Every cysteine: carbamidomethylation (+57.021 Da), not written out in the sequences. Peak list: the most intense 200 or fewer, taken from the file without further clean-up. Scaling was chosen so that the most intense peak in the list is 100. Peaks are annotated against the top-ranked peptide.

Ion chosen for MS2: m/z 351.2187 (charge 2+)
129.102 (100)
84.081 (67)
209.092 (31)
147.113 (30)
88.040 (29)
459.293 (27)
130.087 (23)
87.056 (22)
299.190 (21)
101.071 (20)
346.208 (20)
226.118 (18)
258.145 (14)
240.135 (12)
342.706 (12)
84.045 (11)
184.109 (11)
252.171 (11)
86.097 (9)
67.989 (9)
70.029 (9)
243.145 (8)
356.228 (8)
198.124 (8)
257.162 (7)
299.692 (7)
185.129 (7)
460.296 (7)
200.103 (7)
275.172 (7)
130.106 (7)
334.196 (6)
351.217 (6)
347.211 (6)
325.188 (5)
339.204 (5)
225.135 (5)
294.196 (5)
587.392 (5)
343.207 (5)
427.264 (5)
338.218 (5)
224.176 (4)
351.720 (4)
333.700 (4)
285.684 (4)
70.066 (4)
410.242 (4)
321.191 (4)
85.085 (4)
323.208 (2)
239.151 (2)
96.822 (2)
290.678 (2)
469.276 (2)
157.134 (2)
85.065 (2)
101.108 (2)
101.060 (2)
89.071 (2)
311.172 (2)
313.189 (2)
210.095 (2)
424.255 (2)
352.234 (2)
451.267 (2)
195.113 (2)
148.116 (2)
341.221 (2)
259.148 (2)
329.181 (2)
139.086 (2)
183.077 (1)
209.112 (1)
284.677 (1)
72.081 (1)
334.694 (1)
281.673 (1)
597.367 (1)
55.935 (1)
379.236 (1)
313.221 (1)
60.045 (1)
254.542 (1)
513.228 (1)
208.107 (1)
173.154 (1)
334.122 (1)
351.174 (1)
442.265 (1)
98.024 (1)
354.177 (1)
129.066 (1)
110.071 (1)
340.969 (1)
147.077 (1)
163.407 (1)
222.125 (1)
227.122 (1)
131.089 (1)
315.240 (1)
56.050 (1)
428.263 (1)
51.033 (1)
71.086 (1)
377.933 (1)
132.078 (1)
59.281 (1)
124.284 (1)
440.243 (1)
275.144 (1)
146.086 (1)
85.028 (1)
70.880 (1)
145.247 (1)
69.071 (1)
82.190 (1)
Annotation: Q-NH3 immonium = 84.045, K-NH3 immonium = 84.081, K-NH3 immonium isotope = 85.085, L/I immonium = 86.097, Q immonium = 101.071, a1 = 101.108, y1-H2O = 129.102, y1-NH3 = 130.087, y1-H2O isotope = 130.106, y1-NH3 isotope = 131.089, y1 = 147.113, y1 isotope = 148.116, b3-H2O = 225.135, b3-NH3 = 226.118, b3-NH3 isotope = 227.122, b3 = 243.145, y2-H2O = 257.162, y2-NH3 = 258.145, y2-NH3 isotope = 259.148, y2 = 275.172, internal LAQ = 313.189, y3-NH3 = 329.181, b4-H2O = 338.218, b4-NH3 = 339.204, p-NH3²⁺ = 342.706, p-NH3²⁺ isotope = 343.207, y3 = 346.208, y3 isotope = 347.211, p²⁺ = 351.217, p²⁺ isotope = 351.720, b4 = 356.228, b5-NH3 = 410.242, b5 = 427.264, y4-NH3 = 442.265, y4 = 459.293, y4 isotope = 460.296
First choice: KGGLAQK
Match confidence: tentative, 45%
Close rivals: KGLGAQK - speculative, 30%

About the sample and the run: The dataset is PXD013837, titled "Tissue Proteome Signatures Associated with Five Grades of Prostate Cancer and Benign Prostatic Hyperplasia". Source organism: Homo sapiens. The sample: material: prostate tissue; clinical group: benign prostatic hyperplasia. The peptides come from proteins digested with trypsin. Peptides were fragmented with HCD and the spectra were recorded on Q Exactive.